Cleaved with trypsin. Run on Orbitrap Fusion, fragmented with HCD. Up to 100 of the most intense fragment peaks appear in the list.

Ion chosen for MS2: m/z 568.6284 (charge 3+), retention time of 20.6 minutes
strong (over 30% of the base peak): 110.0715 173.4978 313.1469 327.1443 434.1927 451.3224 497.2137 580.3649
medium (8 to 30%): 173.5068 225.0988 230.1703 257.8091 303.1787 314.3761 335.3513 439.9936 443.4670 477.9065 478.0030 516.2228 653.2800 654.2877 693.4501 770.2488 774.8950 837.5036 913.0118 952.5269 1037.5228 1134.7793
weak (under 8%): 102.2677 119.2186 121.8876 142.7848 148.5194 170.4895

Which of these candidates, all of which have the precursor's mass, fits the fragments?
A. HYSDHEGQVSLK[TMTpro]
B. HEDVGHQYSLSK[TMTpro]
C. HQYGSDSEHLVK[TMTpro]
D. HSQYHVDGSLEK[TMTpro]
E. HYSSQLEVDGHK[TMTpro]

Option: D; peptide: HSQYHVDGSLEK[TMTpro]. Looking at matched b and y ions, we get 1 for A, 1 for B, 1 for C, 10 for D and 1 for E.

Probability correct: 99%
What each peak is: 110.0715 -> imm(H), 225.0988 -> b2+, 327.1443 -> b5++, 434.1927 -> b7++, 451.3224 -> y1+, 497.2137 -> b9-H2O++, 516.2228 -> b4+, 580.3649 -> y2+, 653.2800 -> b5+, 693.4501 -> y3+, 837.5036 -> y5+, 952.5269 -> y6+